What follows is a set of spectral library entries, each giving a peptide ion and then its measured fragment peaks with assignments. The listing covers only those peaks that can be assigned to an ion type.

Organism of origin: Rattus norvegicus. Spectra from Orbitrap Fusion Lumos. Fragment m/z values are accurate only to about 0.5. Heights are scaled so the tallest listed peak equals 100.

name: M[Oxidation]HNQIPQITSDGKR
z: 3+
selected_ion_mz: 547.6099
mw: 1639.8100
# ProductMz,I,Annotation
175.07,39,y1+
285.11,33,b2+
360.20,81,y3+
361.24,21,y3+ 13C
399.15,23,b3+
458.16,17,y4-NH3+
501.36,36,y9++
527.19,76,b4+
528.16,28,b4+ 13C
562.23,44,y5+
563.23,20,y5+ 13C
612.26,28,a5+
640.25,79,b5+
663.32,100,y6+
664.23,28,y6+ 13C
776.36,57,y7+
777.42,23,y7+ 13C
865.35,20,b7+
904.49,18,y8+
1001.42,31,y9+
1002.55,20,y9+ 13C
ID confidence: almost certain